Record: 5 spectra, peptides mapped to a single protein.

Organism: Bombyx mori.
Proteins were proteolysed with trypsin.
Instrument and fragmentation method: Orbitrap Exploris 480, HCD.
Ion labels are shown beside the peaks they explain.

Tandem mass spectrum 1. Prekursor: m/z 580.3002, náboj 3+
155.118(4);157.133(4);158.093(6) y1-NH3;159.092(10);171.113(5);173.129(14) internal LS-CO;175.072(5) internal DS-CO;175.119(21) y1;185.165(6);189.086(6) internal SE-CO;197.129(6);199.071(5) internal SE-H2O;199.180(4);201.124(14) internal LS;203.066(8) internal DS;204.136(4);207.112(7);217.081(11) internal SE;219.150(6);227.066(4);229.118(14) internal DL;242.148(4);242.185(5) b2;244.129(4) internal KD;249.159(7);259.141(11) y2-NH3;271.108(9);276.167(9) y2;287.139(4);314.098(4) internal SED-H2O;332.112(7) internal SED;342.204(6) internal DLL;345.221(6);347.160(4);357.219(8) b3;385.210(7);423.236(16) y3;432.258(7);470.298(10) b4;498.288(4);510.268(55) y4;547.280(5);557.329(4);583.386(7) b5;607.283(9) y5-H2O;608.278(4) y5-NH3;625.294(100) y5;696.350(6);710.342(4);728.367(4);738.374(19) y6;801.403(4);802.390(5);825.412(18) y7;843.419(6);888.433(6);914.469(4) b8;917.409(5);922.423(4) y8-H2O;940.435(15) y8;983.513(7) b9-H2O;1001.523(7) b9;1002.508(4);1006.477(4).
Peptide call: IKDLLSEDSLDSFTR, 0.99

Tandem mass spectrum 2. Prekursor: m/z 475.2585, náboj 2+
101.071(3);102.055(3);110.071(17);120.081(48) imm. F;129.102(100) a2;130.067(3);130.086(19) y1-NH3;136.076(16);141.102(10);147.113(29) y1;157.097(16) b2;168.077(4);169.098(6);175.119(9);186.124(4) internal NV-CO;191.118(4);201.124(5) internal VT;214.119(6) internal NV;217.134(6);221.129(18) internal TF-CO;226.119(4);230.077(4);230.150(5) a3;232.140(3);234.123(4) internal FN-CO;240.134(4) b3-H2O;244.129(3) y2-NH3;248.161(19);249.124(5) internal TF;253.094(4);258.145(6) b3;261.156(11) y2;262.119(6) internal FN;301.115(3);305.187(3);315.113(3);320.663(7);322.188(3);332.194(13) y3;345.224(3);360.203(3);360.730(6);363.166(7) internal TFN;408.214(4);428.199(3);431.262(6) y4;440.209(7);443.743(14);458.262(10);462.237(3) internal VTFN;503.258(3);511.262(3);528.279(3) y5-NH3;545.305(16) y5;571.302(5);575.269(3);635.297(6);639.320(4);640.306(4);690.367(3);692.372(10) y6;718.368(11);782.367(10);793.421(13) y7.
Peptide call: GVTFNVANK, 0.99

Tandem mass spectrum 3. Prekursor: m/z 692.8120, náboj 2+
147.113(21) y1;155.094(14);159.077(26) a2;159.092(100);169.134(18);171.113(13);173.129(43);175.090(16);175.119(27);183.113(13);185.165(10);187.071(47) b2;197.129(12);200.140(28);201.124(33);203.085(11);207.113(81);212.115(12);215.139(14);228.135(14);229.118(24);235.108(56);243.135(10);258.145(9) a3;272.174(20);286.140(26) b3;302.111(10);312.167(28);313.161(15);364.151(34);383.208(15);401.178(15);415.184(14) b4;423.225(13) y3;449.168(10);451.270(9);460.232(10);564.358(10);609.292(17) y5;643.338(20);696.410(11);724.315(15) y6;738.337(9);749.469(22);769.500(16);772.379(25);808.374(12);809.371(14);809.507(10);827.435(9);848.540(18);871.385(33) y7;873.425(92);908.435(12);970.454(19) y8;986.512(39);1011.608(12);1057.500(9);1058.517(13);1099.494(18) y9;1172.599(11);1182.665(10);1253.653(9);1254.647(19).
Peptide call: DAVEVFDADFEK, 0.90

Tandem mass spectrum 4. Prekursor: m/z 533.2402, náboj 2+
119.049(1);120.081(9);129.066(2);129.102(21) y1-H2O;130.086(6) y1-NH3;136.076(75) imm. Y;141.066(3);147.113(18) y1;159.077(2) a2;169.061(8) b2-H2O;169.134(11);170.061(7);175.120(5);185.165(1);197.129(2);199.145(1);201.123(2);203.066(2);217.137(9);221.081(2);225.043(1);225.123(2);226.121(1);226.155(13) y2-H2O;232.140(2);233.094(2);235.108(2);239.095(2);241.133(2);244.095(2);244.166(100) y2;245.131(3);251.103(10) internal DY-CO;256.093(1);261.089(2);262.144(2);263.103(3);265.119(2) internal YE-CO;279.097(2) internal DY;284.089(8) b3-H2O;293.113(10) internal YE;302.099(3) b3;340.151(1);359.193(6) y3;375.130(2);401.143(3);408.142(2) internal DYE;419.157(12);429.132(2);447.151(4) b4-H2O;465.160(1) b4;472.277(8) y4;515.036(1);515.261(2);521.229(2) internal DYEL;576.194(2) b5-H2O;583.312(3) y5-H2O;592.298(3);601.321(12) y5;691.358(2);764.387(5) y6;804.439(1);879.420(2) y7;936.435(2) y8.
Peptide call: EGDYELDPK, 0.99

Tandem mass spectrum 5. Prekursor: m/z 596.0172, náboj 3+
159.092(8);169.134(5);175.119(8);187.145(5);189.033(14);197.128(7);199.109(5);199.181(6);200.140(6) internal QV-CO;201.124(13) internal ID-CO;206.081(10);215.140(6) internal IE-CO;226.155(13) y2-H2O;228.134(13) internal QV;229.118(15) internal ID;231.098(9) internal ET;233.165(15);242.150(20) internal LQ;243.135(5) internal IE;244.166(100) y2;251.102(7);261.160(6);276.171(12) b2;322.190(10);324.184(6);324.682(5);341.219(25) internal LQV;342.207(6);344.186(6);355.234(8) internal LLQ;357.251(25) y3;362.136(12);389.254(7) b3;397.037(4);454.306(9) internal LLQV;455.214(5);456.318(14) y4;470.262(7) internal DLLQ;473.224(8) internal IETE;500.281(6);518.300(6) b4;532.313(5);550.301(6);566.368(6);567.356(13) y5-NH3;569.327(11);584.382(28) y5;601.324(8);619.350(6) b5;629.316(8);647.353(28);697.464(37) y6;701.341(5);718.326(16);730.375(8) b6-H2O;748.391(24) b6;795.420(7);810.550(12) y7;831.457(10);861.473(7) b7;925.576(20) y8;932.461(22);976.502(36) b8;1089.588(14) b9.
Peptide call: FKIETEIDLLQVLPK, 0.99

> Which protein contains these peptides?
Serpin domain-containing protein (692573, A0A8R2R4K6).

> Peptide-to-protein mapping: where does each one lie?
GVTFNVANK (103-111), EGDYELDPK (116-124), DAVEVFDADFEK (128-139), IKDLLSEDSLDSFTR (164-178), FKIETEIDLLQVLPK (291-305).

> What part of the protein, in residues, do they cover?
60 of 409 residues (15%).